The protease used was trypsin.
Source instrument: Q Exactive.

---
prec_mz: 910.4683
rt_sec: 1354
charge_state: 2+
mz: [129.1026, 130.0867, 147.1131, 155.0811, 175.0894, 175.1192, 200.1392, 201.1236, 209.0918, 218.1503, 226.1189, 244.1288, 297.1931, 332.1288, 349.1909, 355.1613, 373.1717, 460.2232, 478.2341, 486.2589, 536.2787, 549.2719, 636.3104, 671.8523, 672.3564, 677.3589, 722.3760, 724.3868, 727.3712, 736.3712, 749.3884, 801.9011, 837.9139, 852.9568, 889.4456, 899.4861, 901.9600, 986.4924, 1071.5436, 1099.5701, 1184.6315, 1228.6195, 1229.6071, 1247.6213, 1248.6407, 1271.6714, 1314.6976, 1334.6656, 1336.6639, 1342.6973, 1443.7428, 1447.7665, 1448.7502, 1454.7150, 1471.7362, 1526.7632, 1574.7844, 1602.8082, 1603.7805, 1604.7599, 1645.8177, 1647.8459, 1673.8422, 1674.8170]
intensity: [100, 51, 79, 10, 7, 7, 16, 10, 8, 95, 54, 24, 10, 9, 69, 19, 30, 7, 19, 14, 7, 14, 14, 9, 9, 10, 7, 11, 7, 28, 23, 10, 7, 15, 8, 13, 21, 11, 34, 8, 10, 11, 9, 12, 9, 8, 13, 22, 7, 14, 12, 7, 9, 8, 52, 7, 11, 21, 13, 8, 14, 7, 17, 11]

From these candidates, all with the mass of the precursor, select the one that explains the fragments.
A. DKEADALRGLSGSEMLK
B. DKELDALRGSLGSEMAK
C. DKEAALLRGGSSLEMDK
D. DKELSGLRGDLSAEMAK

D.

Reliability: confident, 99%
Annotation: y1-H2O = 129.10 | y1-NH3 = 130.09 | y1 = 147.11 | y2-H2O = 200.14 | y2-NH3 = 201.12 | y2 = 218.15 | b2-H2O = 226.12 | b2 = 244.13 | AEM internal = 332.13 | y3 = 349.19 | b3-H2O = 355.16 | b3 = 373.17 | y4-H2O = 460.22 | y4 = 478.23 | b4 = 486.26 | b10++ = 536.28 | y5 = 549.27 | y6 = 636.31 | b13++ = 671.85 | b13++ iso1 = 672.36 | y14++ = 724.39 | b14-H2O++ = 727.37 | b14++ = 736.37 | y7 = 749.39 | b15++ = 801.90 | y16++ = 852.96 | b8 = 899.49 | parent-NH3++ = 901.96 | b10 = 1071.54 | b11 = 1184.63 | y12-H2O = 1229.61 | y12 = 1247.62 | b12 = 1271.67 | a13 = 1314.70 | y13 = 1334.67 | b13 = 1342.70 | a14 = 1443.74 | y14 = 1447.77 | b14-NH3 = 1454.72 | b14 = 1471.74 | a15 = 1574.78 | b15 = 1602.81 | a16 = 1645.82 | b16 = 1673.84